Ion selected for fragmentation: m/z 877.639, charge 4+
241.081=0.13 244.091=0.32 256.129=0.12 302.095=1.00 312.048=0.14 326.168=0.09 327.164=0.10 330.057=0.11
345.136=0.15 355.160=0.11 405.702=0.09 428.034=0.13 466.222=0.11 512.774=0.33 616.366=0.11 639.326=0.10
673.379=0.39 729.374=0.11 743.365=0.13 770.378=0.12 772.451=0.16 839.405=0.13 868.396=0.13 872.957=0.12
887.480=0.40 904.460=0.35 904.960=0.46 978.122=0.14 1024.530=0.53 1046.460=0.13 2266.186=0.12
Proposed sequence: GEDAGM[+15.9949]SSEDDGLPRS[+79.9663]PPEM[+15.9949]SLLHDVGPGTTIK, low, 60% / GEDAGM[+15.9949]S[+79.9663]SEDDGLPRSPPEM[+15.9949]SLLHDVGPGTTIK, very low, 10% / GEDAGM[+15.9949]SS[+79.9663]EDDGLPRSPPEM[+15.9949]SLLHDVGPGTTIK, very low, 10%
Precursor neutral mass: 3506.527 Da
Fragment matches for the first candidate:
241.081=0.13[?] 244.091=0.32[internal DAG] 256.129=0.12[internal PGT] 302.095=1.00[b3] 312.048=0.14[?] 326.168=0.09[?] 327.164=0.10[?] 330.057=0.11[?]
345.136=0.15[?] 355.160=0.11[?] 405.702=0.09[?] 428.034=0.13[?] 466.222=0.11[?] 512.774=0.33[y10 2+] 616.366=0.11[y6] 639.326=0.10[?]
673.379=0.39[y7] 729.374=0.11[?] 743.365=0.13[y20 3+] 770.378=0.12[?] 772.451=0.16[y8] 839.405=0.13[?] 868.396=0.13[?] 872.957=0.12[?]
887.480=0.40[y9] 904.460=0.35[y17 2+] 904.960=0.46[y17 2+ M+1] 978.122=0.14[?] 1024.530=0.53[y10] 1046.460=0.13[?] 2266.186=0.12[?]

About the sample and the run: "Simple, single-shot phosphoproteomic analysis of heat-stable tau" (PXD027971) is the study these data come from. Species listed for the study: Macaca mulatta and Rattus norvegicus. Experimental condition: material: dorsolateral prefrontal cortex; time: 7 years of age; age group: young; extract: heat-stable fraction, TiO2 phosphopeptide enrichment. Protease for the digest: trypsin. Source instrument: Q Exactive.